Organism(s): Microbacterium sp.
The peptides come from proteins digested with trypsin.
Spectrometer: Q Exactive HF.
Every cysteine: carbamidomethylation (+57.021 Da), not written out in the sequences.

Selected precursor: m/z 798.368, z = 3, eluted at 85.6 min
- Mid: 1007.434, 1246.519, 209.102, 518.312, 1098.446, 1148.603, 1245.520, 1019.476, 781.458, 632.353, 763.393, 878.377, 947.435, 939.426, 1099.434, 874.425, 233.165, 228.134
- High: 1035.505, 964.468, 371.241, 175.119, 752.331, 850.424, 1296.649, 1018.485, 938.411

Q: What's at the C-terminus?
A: Arginine, symbol R.

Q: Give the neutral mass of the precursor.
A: Neutral mass = 3 × (m/z − 1.00728) = 2392.082 Da.

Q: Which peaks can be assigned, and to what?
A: 175.119 -> y(1) +R, 371.241 -> y(3) +PV, 518.312 -> y(4) +F, 632.353 -> y(5) +N, 763.393 -> y(6) +M, 850.424 -> y(7) +S, 964.468 -> y(8) +N, 1035.505 -> y(9) +A, 1148.603 -> y(10) +I, 209.102 -> b(2) +AH, 752.331 -> b(7), 938.411 -> b(8) +W, 1098.446 -> b(9) +C, 1245.520 -> b(10) +F, 947.435 -> y(8)-17, 1018.485 -> y(9)-17, 1246.519 -> b(10) iso1

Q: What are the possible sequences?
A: AHTQANEWCFIANSMNFPVR, very high

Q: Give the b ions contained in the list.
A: b2, b7, b8, b9 and b10.

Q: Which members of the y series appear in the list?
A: y1, y3, y4, y5, y6, y7, y8, y9 and y10.

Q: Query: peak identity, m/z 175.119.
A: mz=175.119; ion=y(1); description=the last residue (R), charge 1+